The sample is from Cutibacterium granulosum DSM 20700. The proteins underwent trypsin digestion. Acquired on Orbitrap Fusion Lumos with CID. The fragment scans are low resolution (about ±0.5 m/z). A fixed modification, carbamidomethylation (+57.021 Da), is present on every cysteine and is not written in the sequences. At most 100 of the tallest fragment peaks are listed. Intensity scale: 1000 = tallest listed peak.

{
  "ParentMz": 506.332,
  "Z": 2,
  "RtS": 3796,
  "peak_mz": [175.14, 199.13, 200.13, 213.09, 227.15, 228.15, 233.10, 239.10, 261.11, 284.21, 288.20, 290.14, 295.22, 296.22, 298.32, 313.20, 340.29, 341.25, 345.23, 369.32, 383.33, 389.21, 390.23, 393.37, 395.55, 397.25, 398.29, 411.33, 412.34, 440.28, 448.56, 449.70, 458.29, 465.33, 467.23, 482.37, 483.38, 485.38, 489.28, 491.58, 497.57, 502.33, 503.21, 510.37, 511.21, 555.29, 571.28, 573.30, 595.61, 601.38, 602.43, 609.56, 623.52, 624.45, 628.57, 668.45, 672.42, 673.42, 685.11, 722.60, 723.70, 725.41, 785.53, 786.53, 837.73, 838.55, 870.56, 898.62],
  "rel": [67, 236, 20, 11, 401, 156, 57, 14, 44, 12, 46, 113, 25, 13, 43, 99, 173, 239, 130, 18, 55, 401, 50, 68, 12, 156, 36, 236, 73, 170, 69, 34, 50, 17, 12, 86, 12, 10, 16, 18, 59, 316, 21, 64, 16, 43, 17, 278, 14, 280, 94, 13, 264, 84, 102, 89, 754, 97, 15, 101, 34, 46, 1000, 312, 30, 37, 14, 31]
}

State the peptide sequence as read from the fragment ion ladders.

Charge 2+ and m/z 506.332 put the neutral mass of the precursor at 1010.649 Da.

y series (read from the C-terminus; start 19.018, water plus a proton):
y1 175.14: +156.12 = R
y2 290.14: +115.00 = D
y3 389.21: +99.07 = V
y4 502.33: +113.12 = L/I
y5 601.38: +99.05 = V
y6 672.42: +71.04 = A
y7 785.53: +113.11 = L/I
y8 898.62: +113.09 = L/I
MH+ - last y ion: 113.04 = L/I

b series | from N-terminus | start H+ (1.007):
b2 227.15: +226.14 = perhaps E + P, or L/I + L/I (order unknown)
b3 340.29: +113.14 = L/I
b4 411.33: +71.04 = A
b5 510.37: +99.04 = V
b6 623.52: +113.15 = L/I
b7 722.60: +99.08 = V
Delta mass, final b ion to full peptide (MH+ minus water): 271.05 = perhaps D + R (order unknown)

Peptide matched to the spectrum: ILLAVLVDR, computed mass 1010.649 Da. Note that the steps do not separate L from I.

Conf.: 99%
Identified fragments: {"175.14": "y1", "199.13": "a2", "227.15": "b2", "290.14": "y2", "340.29": "b3", "383.33": "a4", "389.21": "y3", "390.23": "y3 isotope", "411.33": "b4", "412.34": "b4 isotope", "482.37": "a5", "502.33": "y4", "503.21": "y4 isotope", "510.37": "b5", "511.21": "b5 isotope", "601.38": "y5", "602.43": "y5 isotope", "623.52": "b6", "624.45": "b6 isotope", "672.42": "y6", "673.42": "y6 isotope", "722.60": "b7", "723.70": "b7 isotope", "785.53": "y7", "786.53": "y7 isotope", "898.62": "y8"}